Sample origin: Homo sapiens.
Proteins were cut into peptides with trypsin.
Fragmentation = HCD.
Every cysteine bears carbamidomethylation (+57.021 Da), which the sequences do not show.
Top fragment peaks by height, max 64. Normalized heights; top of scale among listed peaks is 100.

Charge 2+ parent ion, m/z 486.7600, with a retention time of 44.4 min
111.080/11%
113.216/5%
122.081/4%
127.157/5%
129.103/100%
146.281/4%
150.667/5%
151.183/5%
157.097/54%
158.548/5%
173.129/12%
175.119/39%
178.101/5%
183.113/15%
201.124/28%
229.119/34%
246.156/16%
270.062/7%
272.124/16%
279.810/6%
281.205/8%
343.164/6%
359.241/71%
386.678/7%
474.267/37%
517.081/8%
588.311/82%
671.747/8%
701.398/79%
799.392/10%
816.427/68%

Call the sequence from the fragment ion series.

A neutral mass of 971.505 Da follows from the precursor at m/z 486.7600 with charge 2+.

Series: y; read from: C-terminus; start: water plus a proton (19.018):
y1 175.119: +156.101 = R
y2 246.156: +71.037 = A
y3 359.241: +113.085 = L/I
y4 474.267: +115.026 = D
y5 588.311: +114.044 = N
y6 701.398: +113.087 = L/I
y7 816.427: +115.029 = D
Going from the last y ion to the whole peptide (MH+): 156.09 = a gap that could be R, or G + V

b fragments, read from the N-terminus, starting with one proton (1.007):
b(n) 157.097: +156.090 = a gap that could be R, or G + V
b(n) 272.124: +115.027 = D

That gives <156.090>DLNDLAR; these steps do not settle the rest. I and L are not distinguished.

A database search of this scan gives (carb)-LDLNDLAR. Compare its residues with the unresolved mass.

156.090 Da is (carb)-L, whose residues add up to 156.090.
Peptide mass: 971.504 Da (calculated).

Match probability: 0.99
Marked peaks: a1 = 129.103; b1 = 157.097; y1 = 175.119; DL-CO internal = 201.124; DL internal = 229.119; y2 = 246.156; b2 = 272.124; DLN internal = 343.164; y3 = 359.241; y4 = 474.267; y5 = 588.311; y6 = 701.398; y7-NH3 = 799.392; y7 = 816.427